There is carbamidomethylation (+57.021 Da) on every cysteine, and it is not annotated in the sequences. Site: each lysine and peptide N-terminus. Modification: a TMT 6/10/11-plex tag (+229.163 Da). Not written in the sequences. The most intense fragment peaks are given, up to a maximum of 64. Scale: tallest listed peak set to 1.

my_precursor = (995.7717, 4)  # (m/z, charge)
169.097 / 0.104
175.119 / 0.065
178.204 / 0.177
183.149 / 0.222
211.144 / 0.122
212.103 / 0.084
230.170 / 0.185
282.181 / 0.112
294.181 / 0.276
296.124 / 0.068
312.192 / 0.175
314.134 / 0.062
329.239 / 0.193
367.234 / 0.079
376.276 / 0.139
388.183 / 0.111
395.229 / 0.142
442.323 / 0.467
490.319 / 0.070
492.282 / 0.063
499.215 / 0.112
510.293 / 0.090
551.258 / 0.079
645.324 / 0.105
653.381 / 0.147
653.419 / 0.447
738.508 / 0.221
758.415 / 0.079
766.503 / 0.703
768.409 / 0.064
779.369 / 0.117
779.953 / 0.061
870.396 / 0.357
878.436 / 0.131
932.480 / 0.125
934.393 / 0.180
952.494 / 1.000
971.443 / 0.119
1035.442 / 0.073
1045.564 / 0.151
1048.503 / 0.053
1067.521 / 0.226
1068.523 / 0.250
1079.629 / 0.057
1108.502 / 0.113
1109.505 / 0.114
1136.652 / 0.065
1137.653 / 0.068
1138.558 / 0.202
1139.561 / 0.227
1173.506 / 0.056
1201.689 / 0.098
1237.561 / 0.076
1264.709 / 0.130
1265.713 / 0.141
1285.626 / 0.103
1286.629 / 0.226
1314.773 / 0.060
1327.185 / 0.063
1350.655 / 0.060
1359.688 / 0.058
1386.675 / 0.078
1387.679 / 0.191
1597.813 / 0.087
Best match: VIPNLPSEGQPALVEIHSLETLLQHTPEQEEM[Oxidation]R, strong, 90%
Elemental formula: C171[13C]4H284N45[15N]O57S | Calculated mass: 3979.0564 Da | Precursor mass error: +0.3 ppm | Intensity explained: 41% | Backbone bonds with an ion: 10 of 32 | Taxon: Mus musculus | Precursor neutral mass: 3979.058 Da
Identified fragments:
| m/z | ion |
|---|---|
| 175.12 | y1 |
| 230.17 | whole tag |
| 282.18 | int. PAL |
| 296.12 | int. PSE-18 |
| 314.13 | int. PSE |
| 329.24 | b1 |
| 442.32 | b2 |
| 499.22 | int. PSEGQ |
| 510.29 | int. PALVE |
| 653.42 | b4 |
| 738.51 | a5 |
| 766.50 | b5 |
| 870.40 | y14-17(2+) |
| 934.39 | y7 |
| 971.44 | y8-64 |
| 1035.44 | y8 |
| 1079.63 | b8 |
| 1108.50 | y9-64 |
| 1109.51 | y9-64 M+1 |
| 1136.65 | b9 |
| 1137.65 | b9 M+1 |
| 1264.71 | b10 |
| 1265.71 | b10 M+1 |

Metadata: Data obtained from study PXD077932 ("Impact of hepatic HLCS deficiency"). Species of origin: Mus musculus. The sample: run type: fraction series; material: liver; genotype: Hlcs floxed; time: 24 h fasted; tmt mix: eGFP-injected control and iCre-injected Hlcs liver knockout; fraction: 5. Protein cleavage by trypsin. Instrument: Orbitrap Fusion Lumos; fragmentation: HCD.